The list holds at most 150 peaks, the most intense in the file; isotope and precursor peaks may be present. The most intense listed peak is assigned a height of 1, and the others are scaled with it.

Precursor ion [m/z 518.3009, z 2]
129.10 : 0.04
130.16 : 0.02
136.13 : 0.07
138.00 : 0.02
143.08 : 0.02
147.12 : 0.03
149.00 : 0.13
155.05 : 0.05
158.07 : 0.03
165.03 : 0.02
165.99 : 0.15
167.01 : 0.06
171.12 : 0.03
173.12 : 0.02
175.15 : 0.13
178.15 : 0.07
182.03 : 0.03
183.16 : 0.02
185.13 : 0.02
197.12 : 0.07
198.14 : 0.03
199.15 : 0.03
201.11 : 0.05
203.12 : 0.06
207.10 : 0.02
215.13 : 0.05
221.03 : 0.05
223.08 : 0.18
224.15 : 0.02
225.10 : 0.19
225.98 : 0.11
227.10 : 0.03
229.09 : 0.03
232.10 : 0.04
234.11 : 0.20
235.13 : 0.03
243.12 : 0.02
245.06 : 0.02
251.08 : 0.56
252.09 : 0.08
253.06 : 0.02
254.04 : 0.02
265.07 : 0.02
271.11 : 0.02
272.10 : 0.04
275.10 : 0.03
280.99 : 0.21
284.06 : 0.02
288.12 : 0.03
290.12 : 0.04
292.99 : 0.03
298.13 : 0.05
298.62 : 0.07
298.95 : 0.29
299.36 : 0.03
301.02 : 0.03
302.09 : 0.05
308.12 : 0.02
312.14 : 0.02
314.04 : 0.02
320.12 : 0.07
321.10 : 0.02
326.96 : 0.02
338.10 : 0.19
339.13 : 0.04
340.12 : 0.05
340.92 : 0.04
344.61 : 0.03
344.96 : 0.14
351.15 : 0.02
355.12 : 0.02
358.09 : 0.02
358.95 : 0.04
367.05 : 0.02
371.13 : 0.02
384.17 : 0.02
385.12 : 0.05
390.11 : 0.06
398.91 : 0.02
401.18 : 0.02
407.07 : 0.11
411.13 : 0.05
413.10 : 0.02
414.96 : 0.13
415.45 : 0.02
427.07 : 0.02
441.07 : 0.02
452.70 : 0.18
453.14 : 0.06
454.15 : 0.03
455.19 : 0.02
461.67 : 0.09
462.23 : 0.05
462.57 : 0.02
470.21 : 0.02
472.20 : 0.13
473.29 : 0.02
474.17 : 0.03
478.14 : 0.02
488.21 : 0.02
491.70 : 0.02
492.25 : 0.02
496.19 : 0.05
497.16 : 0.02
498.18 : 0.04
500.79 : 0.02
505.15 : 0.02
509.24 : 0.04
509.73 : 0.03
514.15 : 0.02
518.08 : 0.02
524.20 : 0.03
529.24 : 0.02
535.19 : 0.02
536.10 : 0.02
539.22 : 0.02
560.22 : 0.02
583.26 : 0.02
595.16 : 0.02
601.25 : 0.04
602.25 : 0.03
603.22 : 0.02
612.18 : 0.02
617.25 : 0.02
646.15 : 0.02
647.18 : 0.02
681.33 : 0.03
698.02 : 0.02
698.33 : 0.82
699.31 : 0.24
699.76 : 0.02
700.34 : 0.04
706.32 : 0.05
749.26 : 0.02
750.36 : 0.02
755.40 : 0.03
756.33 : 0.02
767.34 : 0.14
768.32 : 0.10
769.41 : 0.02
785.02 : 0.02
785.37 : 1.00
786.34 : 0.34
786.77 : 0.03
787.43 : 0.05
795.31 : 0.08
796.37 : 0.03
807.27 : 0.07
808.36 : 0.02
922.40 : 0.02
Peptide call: LHSPEALLR
Confidence: high
Competing matches: none in contention
PTMs: none
Theoretical neutral mass: 1034.5873 Da
Matched intensity: 44%
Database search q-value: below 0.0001
Protein match: Phycobilisome linker polypeptide (Tery_0985, Q117F9)
Residues: 54-62
Organism: Trichodesmium erythraeum
Ion assignments: y1 (175.15), a2 (223.08), b2 (251.08), y2-NH3 (271.11), y2 (288.12), b3-H2O (320.12), b3 (338.10), y3 (401.18), y8-H2O^2+ (452.70), y8^2+ (461.67), y4 (472.20), y4 isotope (473.29), y5 (601.25), y6-NH3 (681.33), y6 (698.33), y6 isotope (699.31), y7-H2O (767.34), y7 (785.37), y7 isotope (786.34), y8 (922.40)

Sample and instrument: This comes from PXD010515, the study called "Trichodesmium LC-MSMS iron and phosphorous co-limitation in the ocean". organism=Trichodesmium erythraeum IMS101. Conditions of this sample: strain: IMS101. Enzyme used for proteolysis: trypsin. Instrument: Orbitrap Fusion. Fragment masses are of low resolution, good to about 0.5 m/z.